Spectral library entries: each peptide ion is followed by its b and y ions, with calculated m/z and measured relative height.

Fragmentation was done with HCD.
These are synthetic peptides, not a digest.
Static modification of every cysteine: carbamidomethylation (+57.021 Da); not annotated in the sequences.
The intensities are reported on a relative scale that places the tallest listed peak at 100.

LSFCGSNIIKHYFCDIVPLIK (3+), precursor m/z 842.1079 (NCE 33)
147.1128,24 <y1>
201.1234,21 <b2>
260.1969,34 <y2>
373.2809,4 <y3>
470.3337,100 <y4>
508.2224,3 <b4>
569.4021,8 <y5>
682.4861,9 <y6>
702.8708,6 <y11++>
766.9183,7 <y12++>
797.5131,4 <y7>
823.4604,5 <y13++>
864.4053,4 <b14++>
879.4029,6 <b8>
921.9188,18 <b15++>
937.0239,5 <y15++>
957.5438,10 <y8>
978.4608,9 <b16++>
980.5399,4 <y16++>
1009.0506,18 <y17++>
1027.9950,5 <b17++>
1089.0659,11 <y18++>
1104.6122,12 <y9>
1162.6001,7 <y19++>
1206.1161,5 <y20++>
1267.6755,9 <y10>
1404.7344,12 <y11>

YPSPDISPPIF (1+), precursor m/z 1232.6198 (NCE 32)
261.1234,3 <b2>
279.1703,1 <y2>
348.1554,4 <b3>
376.2231,11 <y3>
473.2758,100 <y4>
673.3192,8 <b6>
760.3512,11 <b7>
857.4039,2 <b8>
885.4716,4 <y8>
1067.5408,3 <b10>

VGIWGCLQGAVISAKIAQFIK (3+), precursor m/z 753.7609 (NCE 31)
147.1128,17 <y1>
157.0972,5 <b2>
260.1969,7 <y2>
270.1812,14 <b3>
407.2653,6 <y3>
456.2605,19 <b4>
503.3082,4 <y9++>
513.2820,8 <b5>
535.3239,5 <y4>
606.3610,6 <y5>
673.4138,21 <y13++>
719.4450,6 <y6>
737.4431,25 <y14++>
793.9850,30 <y15++>
874.0004,27 <y16++>
902.5111,100 <y17++>
918.5771,5 <y8>
995.5508,50 <y18++>
1005.6091,37 <y9>
1080.6035,6 <y20++>
1118.6932,28 <y10>
1217.7616,11 <y11>
1288.7987,4 <y12>
1345.8202,19 <y13>

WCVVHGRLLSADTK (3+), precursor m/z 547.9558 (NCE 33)
147.1128,40 <y1>
248.1605,100 <y2>
347.1172,19 <b2>
363.1874,4 <y3>
434.2245,2 <y4>
446.1856,9 <b3>
480.7773,8 <y9++>
504.7635,2 <b8++>
549.3067,25 <y10++>
561.3055,4 <b9++>
598.8409,25 <y11++>
604.8215,11 <b10++>
640.3400,6 <b11++>
648.3751,43 <y12++>
697.8535,23 <b12++>
728.3904,55 <y13++>
748.3774,6 <b13++>
960.5472,8 <y9>
1097.6062,4 <y10>

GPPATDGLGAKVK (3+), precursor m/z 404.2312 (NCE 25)
147.1128,2 <y1>
155.0815,16 <b2>
246.1812,2 <y2>
251.6710,1 <y5++>
252.1343,1 <b3>
444.7611,3 <y9++>
480.2797,7 <y10++>
502.3347,9 <y5>
528.8060,100 <y11++>
596.2675,2 <b7>
672.4403,5 <y7>
787.4672,3 <y8>
888.5149,9 <y9>
959.5520,4 <y10>